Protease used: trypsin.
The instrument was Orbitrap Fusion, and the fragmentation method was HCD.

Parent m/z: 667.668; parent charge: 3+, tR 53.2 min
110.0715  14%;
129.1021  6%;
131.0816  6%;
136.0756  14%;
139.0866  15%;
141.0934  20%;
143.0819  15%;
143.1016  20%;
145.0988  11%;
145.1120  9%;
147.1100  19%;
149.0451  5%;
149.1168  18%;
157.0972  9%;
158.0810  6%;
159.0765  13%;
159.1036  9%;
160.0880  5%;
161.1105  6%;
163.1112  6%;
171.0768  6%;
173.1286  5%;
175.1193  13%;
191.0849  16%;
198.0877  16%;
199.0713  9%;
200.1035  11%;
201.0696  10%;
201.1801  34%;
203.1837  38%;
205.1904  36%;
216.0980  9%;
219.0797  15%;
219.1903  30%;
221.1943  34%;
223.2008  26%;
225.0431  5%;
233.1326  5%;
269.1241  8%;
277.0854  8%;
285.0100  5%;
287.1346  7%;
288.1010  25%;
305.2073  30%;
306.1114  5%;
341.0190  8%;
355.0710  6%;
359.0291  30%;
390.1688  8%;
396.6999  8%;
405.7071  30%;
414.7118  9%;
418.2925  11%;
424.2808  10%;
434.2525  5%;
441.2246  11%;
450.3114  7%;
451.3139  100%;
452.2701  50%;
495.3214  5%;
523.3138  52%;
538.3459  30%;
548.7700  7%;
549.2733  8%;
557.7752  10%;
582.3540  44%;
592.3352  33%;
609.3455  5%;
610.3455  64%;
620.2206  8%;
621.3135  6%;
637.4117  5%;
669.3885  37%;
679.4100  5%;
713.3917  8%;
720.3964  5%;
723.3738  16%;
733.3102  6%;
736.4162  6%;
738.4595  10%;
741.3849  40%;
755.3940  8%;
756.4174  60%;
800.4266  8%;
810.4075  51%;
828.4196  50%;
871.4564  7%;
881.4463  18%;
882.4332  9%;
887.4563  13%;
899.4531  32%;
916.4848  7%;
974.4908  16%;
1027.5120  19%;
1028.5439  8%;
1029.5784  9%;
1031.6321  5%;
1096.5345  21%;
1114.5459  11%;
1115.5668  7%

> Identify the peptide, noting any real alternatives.
(+304.21)-FASMSAQSMSSMK(+304.21) (99%)

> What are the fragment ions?
| m/z | ion |
|---|---|
| 131.0816 | int. AS-CO |
| 159.0765 | int. AS |
| 191.0849 | int. SM-CO |
| 198.0877 | int. QS-H2O |
| 200.1035 | int. AQ |
| 201.0696 | int. SM-H2O |
| 216.0980 | int. QS |
| 219.0797 | int. SM |
| 269.1241 | int. SAQ-H2O |
| 287.1346 | int. SAQ |
| 288.1010 | int. SMS-H2O |
| 306.1114 | int. SMS |
| 424.2808 | a1 |
| 451.3139 | y1 |
| 495.3214 | a2 |
| 523.3138 | b2 |
| 582.3540 | y2 |
| 592.3352 | b3-H2O |
| 610.3455 | b3 |
| 669.3885 | y3 |
| 713.3917 | a4 |
| 723.3738 | b4-H2O |
| 741.3849 | b4 |
| 756.4174 | y4 |
| 800.4266 | a5 |
| 810.4075 | b5-H2O |
| 828.4196 | b5 |
| 871.4564 | a6 |
| 881.4463 | b6-H2O |
| 887.4563 | y5 |
| 899.4531 | b6 |
| 974.4908 | y6 |
| 1027.5120 | b7 |
| 1096.5345 | b8-H2O |
| 1114.5459 | b8 |

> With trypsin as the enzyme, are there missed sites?
None.

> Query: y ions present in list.
y1, y2, y3, y4, y5 and y6.

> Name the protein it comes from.
Titin (A0A8D0P1X1), residues 26890 to 26902 (shared; other genes: 19).

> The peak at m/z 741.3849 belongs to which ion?
m/z 741.3849 is labelled b4, which refers to the first 4 residues (FASM), charge 1+.